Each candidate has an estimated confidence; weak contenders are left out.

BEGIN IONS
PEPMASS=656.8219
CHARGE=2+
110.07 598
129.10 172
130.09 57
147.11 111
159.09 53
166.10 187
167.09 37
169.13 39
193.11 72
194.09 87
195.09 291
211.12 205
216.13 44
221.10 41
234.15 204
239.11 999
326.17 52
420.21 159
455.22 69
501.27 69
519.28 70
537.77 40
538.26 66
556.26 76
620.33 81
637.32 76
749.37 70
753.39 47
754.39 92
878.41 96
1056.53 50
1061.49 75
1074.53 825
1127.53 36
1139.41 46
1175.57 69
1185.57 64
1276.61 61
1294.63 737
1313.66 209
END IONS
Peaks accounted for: y1 = 147.11; y2 = 234.15; y4 = 420.21; y5 = 519.28; y6 = 620.33; y7 = 749.37; y8 = 878.41; y10 = 1074.53; y10(2+) = 537.77; y11 = 1175.57; b2 = 239.11; y1-H2O = 129.10; y1-NH3 = 130.09; y2-H2O = 216.13; y5-H2O = 501.27; y10-H2O = 1056.53; b2-H2O = 221.10; b10-H2O = 1061.49; a2 = 211.12; int PVE = 326.17; int PVEE = 455.22; int PVEET = 556.26; immonium H = 110.07
Likeliest peptide: HTPVEETVGESK (0.99)
Theoretical neutral mass: 1311.6307 Da
Precursor error: -1.1 ppm
Share of listed intensity explained: 66%
Bonds covered: 9 of 11
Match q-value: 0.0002
Taxon: Sordaria macrospora
Stretches of unproven order: P3-V4, G9-E10

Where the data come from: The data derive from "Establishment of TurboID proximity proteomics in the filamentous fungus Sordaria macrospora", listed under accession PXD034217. Species of origin: Sordaria macrospora. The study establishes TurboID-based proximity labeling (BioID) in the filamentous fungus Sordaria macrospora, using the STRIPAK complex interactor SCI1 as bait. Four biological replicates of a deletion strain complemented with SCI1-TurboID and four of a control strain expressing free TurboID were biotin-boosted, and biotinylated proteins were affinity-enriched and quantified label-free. Proteins were proteolysed with trypsin. Instrument = Q Exactive HF. The peak lists were processed by MaxQuant, which moves fragments of known charge to their 1+ m/z.